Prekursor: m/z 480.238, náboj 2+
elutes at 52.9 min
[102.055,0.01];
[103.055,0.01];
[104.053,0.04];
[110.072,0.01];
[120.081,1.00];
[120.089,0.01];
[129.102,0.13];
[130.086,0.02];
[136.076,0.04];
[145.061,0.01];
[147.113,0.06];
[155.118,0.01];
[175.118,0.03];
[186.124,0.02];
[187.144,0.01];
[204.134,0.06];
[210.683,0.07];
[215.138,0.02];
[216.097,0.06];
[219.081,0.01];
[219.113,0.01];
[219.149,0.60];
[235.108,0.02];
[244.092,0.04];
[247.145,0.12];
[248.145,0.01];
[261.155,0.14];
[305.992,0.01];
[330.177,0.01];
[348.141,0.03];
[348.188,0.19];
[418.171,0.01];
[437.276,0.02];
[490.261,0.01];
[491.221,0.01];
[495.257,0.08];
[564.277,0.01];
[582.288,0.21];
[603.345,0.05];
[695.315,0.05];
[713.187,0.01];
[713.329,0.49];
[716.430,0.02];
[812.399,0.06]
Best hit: FVMSFSGGK - almost certain
Mods: none
Molecular formula: C44H66N10O12S
Share of listed intensity explained: 86%
Bonds covered: 8 of 8
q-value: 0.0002
Measured neutral mass: 958.461 Da
Order not fixed by the main ion series: none
What each peak is: 147.113 [y1]; 204.134 [y2]; 261.155 [y3]; 348.188 [y4]; 495.257 [y5]; 582.288 [y6]; 713.329 [y7]; 812.399 [y8]; 247.145 [b2]; 129.102 [y1-H2O]; 130.086 [y1-NH3]; 186.124 [y2-H2O]; 330.177 [y4-H2O]; 564.277 [y6-H2O]; 695.315 [y7-H2O]; 219.149 [a2]; 145.061 [internal SG]; 219.081 [internal MS]; 235.108 [internal SF]; 104.053 [Imm-M]; 120.081 [Imm-F]

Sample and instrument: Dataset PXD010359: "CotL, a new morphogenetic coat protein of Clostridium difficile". Material from Clostridioides difficile 630 was analysed. Experimental condition: strain: 630; material: spores; extract: total spore proteins, urea 8 M. Enzyme: trypsin. Fragment spectra were generated by HCD and measured on Q Exactive HF.